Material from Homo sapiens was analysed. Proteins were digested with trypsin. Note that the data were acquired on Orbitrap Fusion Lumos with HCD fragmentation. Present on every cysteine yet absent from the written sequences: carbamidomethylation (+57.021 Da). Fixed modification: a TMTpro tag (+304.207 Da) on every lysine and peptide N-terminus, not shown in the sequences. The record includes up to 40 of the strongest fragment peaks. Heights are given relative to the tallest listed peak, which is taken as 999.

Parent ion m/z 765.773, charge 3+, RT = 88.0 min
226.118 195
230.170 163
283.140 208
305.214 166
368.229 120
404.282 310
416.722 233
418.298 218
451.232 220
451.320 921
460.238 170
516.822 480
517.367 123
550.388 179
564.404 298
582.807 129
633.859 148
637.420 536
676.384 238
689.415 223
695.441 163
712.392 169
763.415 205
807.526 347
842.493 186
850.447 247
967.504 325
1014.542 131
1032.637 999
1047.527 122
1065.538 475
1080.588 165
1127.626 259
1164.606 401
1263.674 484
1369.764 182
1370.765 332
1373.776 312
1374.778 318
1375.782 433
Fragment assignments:
226.118 → internal PQ
283.140 → internal PQG
305.214 → cleaved tag
418.298 → b1
451.320 → y1
516.822 → y7++
550.388 → y2
637.420 → y3
676.384 → b3
763.415 → b4
807.526 → y5
850.447 → b5
1032.637 → y7
1047.527 → b7-H2O
1065.538 → b7
1164.606 → b8
1263.674 → b9
First choice: IEESSSQVVPQGISVK (99%)
Calculated mass: 2294.2979 Da | Intensity explained: 56% | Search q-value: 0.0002 | Protein: Microtubule-actin cross-linking factor 1, isoforms 1/2/3/4/5 (MACF1, Q9UPN3)